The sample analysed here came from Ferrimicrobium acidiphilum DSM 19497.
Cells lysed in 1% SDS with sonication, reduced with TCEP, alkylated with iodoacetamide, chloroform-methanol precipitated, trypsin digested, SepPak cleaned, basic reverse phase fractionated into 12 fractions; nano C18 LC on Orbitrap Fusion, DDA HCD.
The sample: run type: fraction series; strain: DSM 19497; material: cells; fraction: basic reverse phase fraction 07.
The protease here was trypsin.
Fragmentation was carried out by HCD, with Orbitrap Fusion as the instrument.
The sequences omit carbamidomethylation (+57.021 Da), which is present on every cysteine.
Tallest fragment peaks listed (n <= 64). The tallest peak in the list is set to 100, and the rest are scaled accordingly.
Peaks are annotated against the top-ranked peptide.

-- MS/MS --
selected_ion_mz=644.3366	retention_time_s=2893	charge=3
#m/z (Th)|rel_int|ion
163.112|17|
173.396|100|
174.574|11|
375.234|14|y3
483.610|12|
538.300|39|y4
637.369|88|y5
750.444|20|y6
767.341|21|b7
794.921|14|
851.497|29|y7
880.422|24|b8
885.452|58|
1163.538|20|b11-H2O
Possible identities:
1) SSQM[+15.9949]IFGIAETIVYLSR: 90%
Modified residues: oxidation on M4
Formula: C86H139N21O27S
Calculated monoisotopic mass: 1929.9870 Da
Precursor mass error: +0.5 ppm
Matched intensity: 55%
Bond coverage: 7 of 16
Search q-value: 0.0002
From protein: Ureidoglycolate lyase (FEAC_00460, A0A0D8FY25)
Position in protein: 209-225
Organism: Ferrimicrobium acidiphilum
Measured neutral mass: 1929.988 Da
Order taken from the database: S1-G7, A9-E10, L15-R17